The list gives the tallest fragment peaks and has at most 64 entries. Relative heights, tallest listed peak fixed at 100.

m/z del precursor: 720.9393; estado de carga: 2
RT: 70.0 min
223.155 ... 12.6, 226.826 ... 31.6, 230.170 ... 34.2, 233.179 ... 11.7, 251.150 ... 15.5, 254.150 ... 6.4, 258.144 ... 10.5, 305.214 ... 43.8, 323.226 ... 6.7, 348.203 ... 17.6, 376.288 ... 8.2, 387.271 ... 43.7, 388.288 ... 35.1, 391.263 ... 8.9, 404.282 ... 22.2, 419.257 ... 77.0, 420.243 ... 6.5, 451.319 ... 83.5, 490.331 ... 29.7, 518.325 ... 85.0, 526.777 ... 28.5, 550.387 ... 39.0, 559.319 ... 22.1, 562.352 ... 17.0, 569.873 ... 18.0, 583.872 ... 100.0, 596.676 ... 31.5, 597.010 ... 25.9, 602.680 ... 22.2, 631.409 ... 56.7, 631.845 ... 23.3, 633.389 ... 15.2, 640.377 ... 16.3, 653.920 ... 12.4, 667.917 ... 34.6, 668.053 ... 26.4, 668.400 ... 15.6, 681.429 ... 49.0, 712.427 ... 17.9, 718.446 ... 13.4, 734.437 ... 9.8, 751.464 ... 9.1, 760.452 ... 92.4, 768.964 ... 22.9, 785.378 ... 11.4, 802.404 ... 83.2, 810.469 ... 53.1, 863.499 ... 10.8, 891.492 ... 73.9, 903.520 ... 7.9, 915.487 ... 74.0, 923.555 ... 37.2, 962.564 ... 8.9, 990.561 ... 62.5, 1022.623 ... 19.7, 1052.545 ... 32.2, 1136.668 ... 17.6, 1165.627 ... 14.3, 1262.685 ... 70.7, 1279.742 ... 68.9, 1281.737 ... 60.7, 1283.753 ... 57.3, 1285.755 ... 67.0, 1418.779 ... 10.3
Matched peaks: y1 +K[TMTpro] (451.319), y2 +V (550.387), y3 +M (681.429), y4 +E (810.469), y5 +I (923.555), y6 +V (1022.623), b1 +[TMTpro]-N (419.257), b2 +V (518.325), b3 +I (631.409), b4 +E (760.452), b5 +M (891.492), b6 +V (990.561), a1 (391.263), a2 (490.331), a5 (863.499), a6 (962.564), parent-NH3(2+) (712.427), whole tag (305.214)
Proposed peptides:
1. [TMTpro]-NVIEMVK[TMTpro] (likely)
2. [TMTpro]-NVLEMVK[TMTpro] (unlikely)
The I/L forms fit the peaks equally well.
Observed mass: 1439.864 Da

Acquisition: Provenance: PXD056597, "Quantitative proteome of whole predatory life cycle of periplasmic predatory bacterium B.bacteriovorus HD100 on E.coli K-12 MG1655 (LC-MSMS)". The biological source of the sample is Bdellovibrio bacteriovorus HD100. enzyme=trypsin. Recorded on Orbitrap Fusion Lumos.